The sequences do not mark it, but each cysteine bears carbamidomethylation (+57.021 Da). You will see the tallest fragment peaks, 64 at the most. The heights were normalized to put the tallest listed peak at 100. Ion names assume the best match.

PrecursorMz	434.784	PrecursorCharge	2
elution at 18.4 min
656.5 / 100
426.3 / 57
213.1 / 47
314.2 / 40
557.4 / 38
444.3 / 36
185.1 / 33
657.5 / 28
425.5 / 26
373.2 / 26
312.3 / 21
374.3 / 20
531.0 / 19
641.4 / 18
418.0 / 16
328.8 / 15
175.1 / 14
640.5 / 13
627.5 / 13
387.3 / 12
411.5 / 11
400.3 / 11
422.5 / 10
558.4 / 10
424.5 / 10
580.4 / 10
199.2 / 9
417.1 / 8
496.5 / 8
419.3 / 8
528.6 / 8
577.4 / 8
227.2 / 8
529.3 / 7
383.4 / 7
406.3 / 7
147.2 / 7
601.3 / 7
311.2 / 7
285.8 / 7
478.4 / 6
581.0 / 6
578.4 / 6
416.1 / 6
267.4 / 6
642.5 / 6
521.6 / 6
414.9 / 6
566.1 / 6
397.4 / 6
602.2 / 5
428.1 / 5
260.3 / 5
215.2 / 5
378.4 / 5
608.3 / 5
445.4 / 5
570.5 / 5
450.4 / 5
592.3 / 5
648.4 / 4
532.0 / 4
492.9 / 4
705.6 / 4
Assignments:
mz,ion
175.1,y1
185.1,a2
213.1,b2
312.3,b3
328.8,y6 2+
373.2,y3
397.4,a4
444.3,y4
445.4,y4 isotope
478.4,b5-H2O
496.5,b5
557.4,y5
558.4,y5 isotope
656.5,y6
657.5,y6 isotope
Suggested sequence: IVVLAPTR (0.99)
Modifications: none
Chemical formula: C40H73N11O10
Calculated mass: 867.5542 Da
Intensity explained: 44%
Bond coverage: 5 of 7
From protein: Probable eukaryotic initiation factor 4A (Tb11.01.0610, Q384E1)
Residues: 190-197
Taxon: Trypanosoma brucei
Precursor neutral mass: 867.553 Da
Residues whose order the peaks leave open: I1-V2, P6-T7

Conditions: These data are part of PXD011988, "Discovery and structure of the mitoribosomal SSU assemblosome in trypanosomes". Sample source (organism): Trypanosoma brucei brucei TREU927. Recorded for this sample: strain: TREU927; material: affinity-purified mitoribosomal small subunit assembly intermediate. Proteins were digested with trypsin. Instrument used: LTQ Orbitrap Elite. Fragment masses are of low resolution, good to about 0.5 m/z.